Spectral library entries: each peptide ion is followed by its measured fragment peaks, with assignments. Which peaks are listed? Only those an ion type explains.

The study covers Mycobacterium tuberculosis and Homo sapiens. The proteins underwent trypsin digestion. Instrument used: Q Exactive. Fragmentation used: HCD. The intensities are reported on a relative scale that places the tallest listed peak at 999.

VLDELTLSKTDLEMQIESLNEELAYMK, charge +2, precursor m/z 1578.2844
- peak(129.102, 217) y1-H2O
- peak(147.112, 195) y1
- peak(213.159, 209) b2
- peak(216.132, 143) SK internal
- peak(245.075, 277) DE internal
- peak(278.152, 257) y2
- peak(328.184, 268) b3
- peak(358.159, 291) LDE internal
- peak(429.233, 140) a4
- peak(441.214, 999) y3
- peak(457.228, 311) b4
- peak(459.206, 147) DELT internal
- peak(512.251, 563) y4
- peak(625.336, 284) y5
- peak(653.346, 533) b6-H2O
- peak(671.358, 248) b6
- peak(754.376, 227) y6
- peak(766.431, 221) b7-H2O
- peak(997.460, 270) y8
- peak(1197.567, 190) y10
Posterior probability: 99%